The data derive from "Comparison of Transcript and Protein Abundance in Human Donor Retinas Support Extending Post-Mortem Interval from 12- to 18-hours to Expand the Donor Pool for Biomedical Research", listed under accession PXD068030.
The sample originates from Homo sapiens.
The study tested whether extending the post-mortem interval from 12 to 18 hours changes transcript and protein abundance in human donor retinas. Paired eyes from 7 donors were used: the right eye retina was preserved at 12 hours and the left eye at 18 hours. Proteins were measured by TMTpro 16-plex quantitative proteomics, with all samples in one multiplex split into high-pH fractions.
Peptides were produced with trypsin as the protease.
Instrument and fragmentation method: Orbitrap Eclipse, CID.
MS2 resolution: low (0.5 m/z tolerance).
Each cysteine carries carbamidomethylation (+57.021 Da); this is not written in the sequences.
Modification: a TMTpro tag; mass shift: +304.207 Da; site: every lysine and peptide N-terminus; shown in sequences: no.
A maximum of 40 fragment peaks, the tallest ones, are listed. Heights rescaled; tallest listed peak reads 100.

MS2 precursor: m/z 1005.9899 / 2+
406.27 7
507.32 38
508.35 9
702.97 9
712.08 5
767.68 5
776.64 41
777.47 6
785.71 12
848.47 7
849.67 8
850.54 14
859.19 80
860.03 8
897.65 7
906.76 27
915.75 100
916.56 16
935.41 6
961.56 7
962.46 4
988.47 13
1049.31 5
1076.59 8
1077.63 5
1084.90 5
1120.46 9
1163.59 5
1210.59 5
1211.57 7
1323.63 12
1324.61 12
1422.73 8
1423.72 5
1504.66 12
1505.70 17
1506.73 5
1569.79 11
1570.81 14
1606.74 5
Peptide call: TTPPM(+15.99)LDSDGSFFLY - 0.80 or other - 0.20
Observed mass: 2009.965 Da
Fragment assignments:
  406.27 b1+
  507.32 b2+
  508.35 b2+ M+1
  935.41 y8+
  961.56 b6+
  962.46 b6+ M+1
  1076.59 b7+
  1077.63 b7+ M+1
  1422.73 b11+
  1423.72 b11+ M+1
  1504.66 y13+
  1569.79 b12+